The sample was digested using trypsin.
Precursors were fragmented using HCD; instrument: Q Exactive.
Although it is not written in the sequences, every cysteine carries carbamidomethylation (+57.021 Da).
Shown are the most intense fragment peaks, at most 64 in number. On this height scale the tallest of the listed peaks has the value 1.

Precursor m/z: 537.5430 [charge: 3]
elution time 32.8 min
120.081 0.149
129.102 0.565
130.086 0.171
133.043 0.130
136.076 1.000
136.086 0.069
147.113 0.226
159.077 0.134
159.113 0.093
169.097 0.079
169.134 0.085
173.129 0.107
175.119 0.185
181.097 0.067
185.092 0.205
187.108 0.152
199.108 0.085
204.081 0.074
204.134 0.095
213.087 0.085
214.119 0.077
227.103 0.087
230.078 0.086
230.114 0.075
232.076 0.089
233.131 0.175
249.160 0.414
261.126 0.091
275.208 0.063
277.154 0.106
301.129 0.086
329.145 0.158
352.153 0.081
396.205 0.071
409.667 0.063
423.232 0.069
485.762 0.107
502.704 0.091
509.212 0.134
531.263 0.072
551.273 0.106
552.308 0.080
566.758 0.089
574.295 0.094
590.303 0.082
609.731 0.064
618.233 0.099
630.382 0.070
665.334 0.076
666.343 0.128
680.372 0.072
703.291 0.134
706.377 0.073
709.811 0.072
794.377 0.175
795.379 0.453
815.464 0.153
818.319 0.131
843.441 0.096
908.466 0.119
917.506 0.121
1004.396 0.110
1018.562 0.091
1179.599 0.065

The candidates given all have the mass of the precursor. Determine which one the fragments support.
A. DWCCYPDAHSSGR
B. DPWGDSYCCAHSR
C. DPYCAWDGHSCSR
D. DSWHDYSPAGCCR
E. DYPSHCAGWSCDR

Choice C, DPYCAWDGHSCSR.

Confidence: 99%
Peaks accounted for:
136.076	imm(Y)
185.092	a2+
175.119	y1+
703.291	y6+
509.212	y4+
818.319	y7+
133.043	imm(C(cam))
1004.396	y8+
618.233	y10++
502.704	y8++
213.087	b2+
352.153	y6++
609.731	y10-NH3++
409.667	y7++